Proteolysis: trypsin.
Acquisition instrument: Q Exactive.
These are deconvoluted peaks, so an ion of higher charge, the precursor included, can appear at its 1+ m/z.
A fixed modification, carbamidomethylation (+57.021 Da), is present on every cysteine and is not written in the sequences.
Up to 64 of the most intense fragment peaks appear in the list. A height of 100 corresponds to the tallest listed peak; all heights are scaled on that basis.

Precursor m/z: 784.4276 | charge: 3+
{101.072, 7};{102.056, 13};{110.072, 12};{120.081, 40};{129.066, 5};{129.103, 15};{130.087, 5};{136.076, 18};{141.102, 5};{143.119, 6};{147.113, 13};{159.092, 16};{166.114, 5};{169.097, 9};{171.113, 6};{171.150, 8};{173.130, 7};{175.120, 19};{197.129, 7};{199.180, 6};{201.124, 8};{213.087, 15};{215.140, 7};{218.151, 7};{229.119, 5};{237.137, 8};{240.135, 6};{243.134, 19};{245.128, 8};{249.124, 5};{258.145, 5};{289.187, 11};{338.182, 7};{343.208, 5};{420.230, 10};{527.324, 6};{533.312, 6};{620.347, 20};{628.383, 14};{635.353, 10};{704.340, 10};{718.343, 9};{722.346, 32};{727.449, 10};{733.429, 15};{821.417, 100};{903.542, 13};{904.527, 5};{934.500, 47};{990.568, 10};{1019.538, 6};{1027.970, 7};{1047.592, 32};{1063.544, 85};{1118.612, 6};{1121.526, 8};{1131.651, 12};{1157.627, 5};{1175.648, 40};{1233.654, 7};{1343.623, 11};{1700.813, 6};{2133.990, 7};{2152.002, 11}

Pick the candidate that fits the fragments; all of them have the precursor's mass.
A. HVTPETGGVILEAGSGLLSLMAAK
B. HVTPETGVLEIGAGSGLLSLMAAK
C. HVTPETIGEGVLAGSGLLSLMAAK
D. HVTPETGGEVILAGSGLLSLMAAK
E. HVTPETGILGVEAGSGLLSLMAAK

Candidate B. Matched ions (b and y): 15 for A, 19 for B, 14 for C, 15 for D and 15 for E.

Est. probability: 0.99
Fragment ions:
101.072,internal-GA-CO
102.056,immonium E
110.072,immonium H
129.066,internal-GA
129.103,y_1-H2O
130.087,y_1-NH3
143.119,internal-IG-CO
147.113,y_1
171.113,internal-IG
201.124,y_2-NH3
215.140,internal-LE-CO
218.151,y_2
237.137,b_2
240.135,internal-TGV-H2O
243.134,internal-LE
258.145,internal-TGV
289.187,y_3
338.182,b_3
420.230,y_4
533.312,y_5
620.347,y_6
704.340,b_7-H2O
722.346,b_7
733.429,y_7
821.417,b_8
903.542,y_9
934.500,b_9
990.568,y_10
1047.592,y_11
1063.544,b_10
1118.612,y_12
1157.627,y_13-H2O
1175.648,y_13
1233.654,b_12